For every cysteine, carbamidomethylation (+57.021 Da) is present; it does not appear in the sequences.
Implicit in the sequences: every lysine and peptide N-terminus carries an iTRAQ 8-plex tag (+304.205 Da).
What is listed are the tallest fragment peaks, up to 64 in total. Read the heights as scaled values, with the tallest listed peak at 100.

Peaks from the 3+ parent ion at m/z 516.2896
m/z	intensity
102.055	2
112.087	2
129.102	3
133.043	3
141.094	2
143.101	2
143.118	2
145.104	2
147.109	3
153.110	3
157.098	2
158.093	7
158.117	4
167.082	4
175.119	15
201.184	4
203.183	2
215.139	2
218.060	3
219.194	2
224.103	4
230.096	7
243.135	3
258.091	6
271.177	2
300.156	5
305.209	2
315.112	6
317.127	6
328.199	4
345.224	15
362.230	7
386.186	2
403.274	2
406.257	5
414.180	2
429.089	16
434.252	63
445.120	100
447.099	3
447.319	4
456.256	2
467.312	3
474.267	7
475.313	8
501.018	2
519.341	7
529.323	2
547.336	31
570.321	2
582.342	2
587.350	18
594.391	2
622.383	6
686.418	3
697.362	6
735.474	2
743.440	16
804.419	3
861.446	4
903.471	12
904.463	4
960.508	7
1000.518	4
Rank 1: ELPCGVLEGLR
Posterior probability: 0.99
Chemical formula: C60[13C]7H115N18[15N]O20S
Precursor error: -1.4 ppm
Intensity explained: 59%
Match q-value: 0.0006
Observed mass: 1545.847 Da
Labelled peaks:
| m/z | ion |
|---|---|
| 102.055 | immonium E |
| 112.087 | immonium R-NH3 |
| 129.102 | int. GV-CO |
| 133.043 | immonium C(cam) |
| 157.098 | int. GV |
| 158.093 | y1-NH3+ |
| 175.119 | y1+ |
| 215.139 | int. LE-CO |
| 218.060 | int. CG |
| 230.096 | int. PC-CO |
| 243.135 | int. LE |
| 258.091 | int. PC |
| 271.177 | y2-NH3+ |
| 300.156 | int. LEG |
| 305.209 | intact tag |
| 315.112 | int. PCG |
| 317.127 | int. CGV |
| 328.199 | y3-NH3+ |
| 345.224 | y3+ |
| 406.257 | a1+ |
| 414.180 | int. PCGV |
| 434.252 | b1+ |
| 456.256 | y4-H2O+ |
| 474.267 | y4+ |
| 519.341 | a2+ |
| 529.323 | b2-H2O+ |
| 547.336 | b2+ |
| 570.321 | y5-NH3+ |
| 587.350 | y5+ |
| 686.418 | y6+ |
| 743.440 | y7+ |
| 804.419 | b4+ |
| 861.446 | b5+ |
| 903.471 | y8+ |
| 904.463 | y8+ isotope |
| 960.508 | b6+ |
| 1000.518 | y9+ |

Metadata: The sample analysed here came from Rattus rattus. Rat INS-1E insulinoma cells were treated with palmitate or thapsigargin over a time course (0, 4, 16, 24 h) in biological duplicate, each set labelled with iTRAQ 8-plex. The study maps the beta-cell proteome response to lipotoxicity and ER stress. Sample details: material: INS-1E insulinoma cells; strain: INS-1E. Cleavage enzyme: trypsin. Measured on LTQ Orbitrap Velos (HCD).